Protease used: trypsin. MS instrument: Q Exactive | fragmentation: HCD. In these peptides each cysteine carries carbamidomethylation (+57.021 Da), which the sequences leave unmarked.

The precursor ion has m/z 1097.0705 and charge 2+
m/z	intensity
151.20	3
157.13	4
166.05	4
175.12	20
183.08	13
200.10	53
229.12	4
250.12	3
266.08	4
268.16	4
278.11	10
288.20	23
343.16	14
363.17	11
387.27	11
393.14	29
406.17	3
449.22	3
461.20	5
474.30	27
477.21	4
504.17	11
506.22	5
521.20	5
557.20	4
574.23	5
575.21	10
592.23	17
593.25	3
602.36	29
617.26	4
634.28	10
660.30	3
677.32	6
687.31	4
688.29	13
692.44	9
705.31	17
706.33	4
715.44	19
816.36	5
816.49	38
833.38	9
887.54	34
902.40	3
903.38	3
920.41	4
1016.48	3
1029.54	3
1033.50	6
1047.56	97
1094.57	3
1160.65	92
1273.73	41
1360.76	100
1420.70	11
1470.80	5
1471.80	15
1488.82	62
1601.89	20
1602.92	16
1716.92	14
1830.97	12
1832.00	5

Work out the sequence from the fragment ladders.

Precursor m/z = 1097.0705, charge = 2+, neutral mass = 2192.126 Da.

y fragments, read from the C-terminus, starting with one water and one proton (19.018):
y1 175.12: +156.10 = R
y2 288.20: +113.08 = L/I
y3 387.27: +99.07 = V
y4 474.30: +87.03 = S
y5 602.36: +128.06 = Q
y6 715.44: +113.08 = L/I
y7 816.49: +101.05 = T
y8 887.54: +71.05 = A
y9 1047.56: +160.02 = C(+57.02)
y10 1160.65: +113.09 = L/I
y11 1273.73: +113.08 = L/I
y12 1360.76: +87.03 = S
y13 1488.82: +128.06 = Q
y14 1601.89: +113.07 = L/I
y15 1716.92: +115.03 = D
y16 1830.97: +114.05 = N
Going from the last y ion to the whole peptide (MH+): 362.16 = a stretch that the mass alone does not identify

In the b series, reading runs from the N-terminus and begins at a proton (1.007):
b2 200.10: +199.09 = a gap consistent with A + Q
b3 363.17: +163.07 = Y
b4 477.21: +114.04 = N
b5 592.23: +115.02 = D
b6 705.31: +113.08 = L/I
b7 833.38: +128.07 = Q
b8 920.41: +87.03 = S
b9 1033.50: +113.09 = L/I

These singly charged ions give only part of the sequence: <gap 199.09>YNDLQSLLCATLQSVLR. Mass does not tell L from I, so L stands for either.

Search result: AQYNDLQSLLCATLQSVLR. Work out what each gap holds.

199.09: AQ, 199.096 by calculation
The peptide's calculated mass is 2192.126 Da.

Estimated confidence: 99%
Labelled peaks:
y1+: 175.12
b2-NH3+: 183.08
b2+: 200.10
int DL: 229.12
int YN-CO: 250.12
int YN: 278.11
y2+: 288.20
int NDL: 343.16
b3+: 363.17
y3+: 387.27
int YND: 393.14
int QYN: 406.17
a4+: 449.22
y4+: 474.30
b4+: 477.21
int YNDL: 506.22
int QYND: 521.20
b5-H2O+: 574.23
b5-NH3+: 575.21
b5+: 592.23
y5+: 602.36
a6+: 677.32
b6-H2O+: 687.31
b6-NH3+: 688.29
b6+: 705.31
y6+: 715.44
b7-NH3+: 816.36
y7+: 816.49
b7+: 833.38
y8+: 887.54
b8-H2O+: 902.40
b8-NH3+: 903.38
b8+: 920.41
y9-H2O+: 1029.54
b9+: 1033.50
y9+: 1047.56
y10+: 1160.65
y11+: 1273.73
y12+: 1360.76
y13-H2O+: 1470.80
y13-NH3+: 1471.80
y13+: 1488.82
y14+: 1601.89
y15+: 1716.92
y16+: 1830.97